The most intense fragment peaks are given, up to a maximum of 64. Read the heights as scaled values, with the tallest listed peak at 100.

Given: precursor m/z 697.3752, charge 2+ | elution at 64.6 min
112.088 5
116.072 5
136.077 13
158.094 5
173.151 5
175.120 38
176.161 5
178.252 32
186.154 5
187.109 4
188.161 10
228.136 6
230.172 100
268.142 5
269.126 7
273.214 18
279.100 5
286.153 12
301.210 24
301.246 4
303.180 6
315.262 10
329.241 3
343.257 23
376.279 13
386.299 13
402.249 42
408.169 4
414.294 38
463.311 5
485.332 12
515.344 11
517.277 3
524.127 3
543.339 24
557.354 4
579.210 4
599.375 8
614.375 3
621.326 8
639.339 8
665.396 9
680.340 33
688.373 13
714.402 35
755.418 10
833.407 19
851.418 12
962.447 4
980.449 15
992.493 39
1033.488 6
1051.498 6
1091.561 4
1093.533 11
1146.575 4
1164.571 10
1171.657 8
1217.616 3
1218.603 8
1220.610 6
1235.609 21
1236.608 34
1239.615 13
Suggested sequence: (tmt)-AIANDYDVQR
Estimated confidence: 99%
Next best: none found
Modified residues: a TMT 6/10/11-plex tag on the N-terminus
Elemental formula: C57[13C]4H97N16[15N]O20
Theoretical neutral mass: 1392.7200 Da
Precursor mass error: +11.3 ppm
Matched intensity: 57%
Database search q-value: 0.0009
Taxon: Desulfitobacterium hafniense
Termini: one end was not made by the enzyme
Stretches of unproven order: none
Explained peaks: 175.120: y1, 303.180: y2, 402.249: y3, 517.277: y4, 680.340: y5, 980.449: y8, 1093.533: y9, 301.210: b1, 414.294: b2, 485.332: b3, 599.375: b4, 714.402: b5, 992.493: b7, 1091.561: b8, 158.094: y1-NH3, 286.153: y2-NH3, 962.447: y8-H2O, 273.214: a1, 386.299: a2, 688.373: prec-H2O^2, 228.136: internal-VQ, 279.100: internal-DY, 112.088: imm R-NH3, 136.077: imm Y, 230.172: whole tag

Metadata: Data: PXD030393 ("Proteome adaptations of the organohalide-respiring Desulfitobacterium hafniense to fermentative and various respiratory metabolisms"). Source organism: Desulfitobacterium hafniense DCB-2. Conditions of this sample: strain: DCB-2; material: cells; extract: OFF-Gel peptide fraction; fraction: 01. Cleavage enzyme: trypsin. MS/MS on Orbitrap Fusion Lumos, fragmentation by HCD.